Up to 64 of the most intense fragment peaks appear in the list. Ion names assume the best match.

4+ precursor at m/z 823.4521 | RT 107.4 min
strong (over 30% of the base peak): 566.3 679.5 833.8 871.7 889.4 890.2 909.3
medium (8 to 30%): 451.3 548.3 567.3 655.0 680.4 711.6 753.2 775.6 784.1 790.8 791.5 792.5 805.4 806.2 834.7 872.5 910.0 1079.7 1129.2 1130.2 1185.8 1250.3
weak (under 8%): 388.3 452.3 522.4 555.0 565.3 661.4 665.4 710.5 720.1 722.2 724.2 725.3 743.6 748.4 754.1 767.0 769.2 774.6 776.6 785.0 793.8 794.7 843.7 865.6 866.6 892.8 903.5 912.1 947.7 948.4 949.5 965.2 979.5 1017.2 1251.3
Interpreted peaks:
y1	451.3
y2	566.3
y3	679.5
y12++	871.7
b2	866.6
b3	979.5
b4++	555.0
b6++	655.0
b7++	711.6
b10++	889.4
b11++	965.2
b13++	1079.7
b14++	1129.2
b15++	1185.8
b16++	1250.3
y2-H2O	548.3
y3-H2O	661.4
y5-H2O	903.5
b8++ or y4-NH3	775.6
y1 13C	452.3
y2 13C	567.3
y3 13C	680.4
Candidate: (tmtpro)-EK(tmtpro)IEAELQDIC(triox)NDVLELLDK(tmtpro)
Assignment confidence: high
Calculated monoisotopic mass: 3289.7785 Da; Precursor mass error: +0.2 ppm; Matched intensity: 51%; Backbone bonds with an ion: 15 of 19; Species: Homo sapiens; Neutral mass: 3289.779 Da

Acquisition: The material is from Homo sapiens. The sample: material: retina (macular punch inferior to fovea); mixed in multiplex: post-mortem interval 12 h and 18 h, 7 donors; fraction: high pH fraction 25% acetonitrile. Digestion protease: trypsin. The instrument in this experiment was Orbitrap Eclipse; ions were fragmented by CID. Fragments were measured at unit resolution, so match them within 0.5 m/z.